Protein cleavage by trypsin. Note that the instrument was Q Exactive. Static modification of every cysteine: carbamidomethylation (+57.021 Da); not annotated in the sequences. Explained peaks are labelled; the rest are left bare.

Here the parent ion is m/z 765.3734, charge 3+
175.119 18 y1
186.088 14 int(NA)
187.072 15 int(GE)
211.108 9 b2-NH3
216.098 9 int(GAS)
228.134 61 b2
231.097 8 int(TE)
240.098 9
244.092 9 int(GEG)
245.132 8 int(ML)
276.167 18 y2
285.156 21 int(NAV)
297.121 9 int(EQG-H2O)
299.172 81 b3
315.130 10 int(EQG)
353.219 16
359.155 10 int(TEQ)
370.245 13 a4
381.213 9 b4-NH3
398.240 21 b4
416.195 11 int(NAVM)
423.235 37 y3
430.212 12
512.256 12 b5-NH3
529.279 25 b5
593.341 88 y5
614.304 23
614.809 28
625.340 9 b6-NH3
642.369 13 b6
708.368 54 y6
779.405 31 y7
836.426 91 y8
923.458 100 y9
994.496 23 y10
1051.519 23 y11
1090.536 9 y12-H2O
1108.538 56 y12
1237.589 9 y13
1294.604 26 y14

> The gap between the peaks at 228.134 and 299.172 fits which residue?
A difference of 71.038 is observed; it matches alanine (A), residue mass 71.037.

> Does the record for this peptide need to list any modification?
No modification to report.

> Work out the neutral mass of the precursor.
2293.098 Da, found by subtracting 1.00728 from the m/z and multiplying the difference by 3.

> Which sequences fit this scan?
LNAVMLTEQGEGGASGADGLFTR - 99%

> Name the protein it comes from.
Penicillin acylase family protein (MXAN_2906, Q1D8A6), residues 533 to 555.